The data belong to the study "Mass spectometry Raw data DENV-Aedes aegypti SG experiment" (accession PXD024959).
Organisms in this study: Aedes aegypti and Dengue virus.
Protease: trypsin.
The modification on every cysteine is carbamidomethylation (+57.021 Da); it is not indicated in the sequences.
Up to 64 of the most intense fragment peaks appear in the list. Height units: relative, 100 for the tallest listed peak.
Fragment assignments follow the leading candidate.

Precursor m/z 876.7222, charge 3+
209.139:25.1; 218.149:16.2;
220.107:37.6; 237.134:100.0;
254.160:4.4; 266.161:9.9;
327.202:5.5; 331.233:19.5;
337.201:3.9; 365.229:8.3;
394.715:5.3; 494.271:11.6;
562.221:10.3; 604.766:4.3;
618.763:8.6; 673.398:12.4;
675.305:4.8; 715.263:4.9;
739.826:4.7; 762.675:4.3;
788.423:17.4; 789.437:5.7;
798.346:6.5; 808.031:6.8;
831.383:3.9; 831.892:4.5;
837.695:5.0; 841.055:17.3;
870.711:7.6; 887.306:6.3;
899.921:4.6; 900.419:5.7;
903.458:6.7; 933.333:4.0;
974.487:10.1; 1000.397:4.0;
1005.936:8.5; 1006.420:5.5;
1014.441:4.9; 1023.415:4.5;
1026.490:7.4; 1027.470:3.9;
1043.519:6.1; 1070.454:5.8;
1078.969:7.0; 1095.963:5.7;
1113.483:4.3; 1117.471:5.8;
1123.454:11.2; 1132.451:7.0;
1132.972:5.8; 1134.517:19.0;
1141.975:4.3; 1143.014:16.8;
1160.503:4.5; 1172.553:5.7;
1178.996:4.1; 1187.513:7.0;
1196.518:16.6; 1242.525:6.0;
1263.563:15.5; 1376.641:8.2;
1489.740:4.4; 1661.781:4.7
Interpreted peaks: a2 (209.139), y2 (218.149), b2 (237.134), int. HK (266.161), y3 (331.233), y6++ (337.201), b3 (365.229), y7++ (394.715), b4 (494.271), y6 (673.398), y7 (788.423), prec-H2O+++ (870.711), y8 (903.458), y9 (974.487), y19-H2O++ (1123.454), y10 (1134.517), y20-H2O++ (1187.513), y20++ (1196.518), y11 (1263.563), y12 (1376.641), y13 (1489.740), y15 (1661.781)
First choice: VHKECCH[+15.9949]GDLLECADDRADLAK
ID confidence: medium